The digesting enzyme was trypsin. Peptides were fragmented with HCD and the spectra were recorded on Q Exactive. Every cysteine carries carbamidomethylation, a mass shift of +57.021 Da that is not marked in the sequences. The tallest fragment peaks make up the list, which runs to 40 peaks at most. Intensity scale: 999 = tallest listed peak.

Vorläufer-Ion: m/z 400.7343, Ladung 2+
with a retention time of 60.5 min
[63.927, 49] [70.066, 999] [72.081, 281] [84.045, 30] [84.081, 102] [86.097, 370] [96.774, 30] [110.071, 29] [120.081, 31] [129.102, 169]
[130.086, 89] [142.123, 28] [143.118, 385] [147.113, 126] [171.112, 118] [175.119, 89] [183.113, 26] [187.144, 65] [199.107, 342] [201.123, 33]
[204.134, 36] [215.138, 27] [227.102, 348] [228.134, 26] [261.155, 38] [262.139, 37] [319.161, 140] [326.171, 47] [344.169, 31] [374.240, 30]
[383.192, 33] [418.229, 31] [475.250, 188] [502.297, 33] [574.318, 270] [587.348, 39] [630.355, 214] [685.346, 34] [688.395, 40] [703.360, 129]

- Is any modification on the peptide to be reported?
  No, none to report.

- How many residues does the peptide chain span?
  A total of 8 residues.

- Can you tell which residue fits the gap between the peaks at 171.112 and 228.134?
  Gap of 57.022 observed, consistent with residue mass 57.021 for glycine (G).

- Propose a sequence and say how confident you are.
  * AVGAEVVR [0.95]

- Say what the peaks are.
  72.081 → Imm-V
84.045 → Imm-E-H2O
143.118 → a2
171.112 → b2
175.119 → y1
228.134 → b3
502.297 → y4
630.355 → y6
Probable second peptide in the scan: IPDGVDGK [z=2] - y1 147.113, y2 204.134, y3 319.161, b3 326.171, b4 383.192, y4 418.229, y5 475.250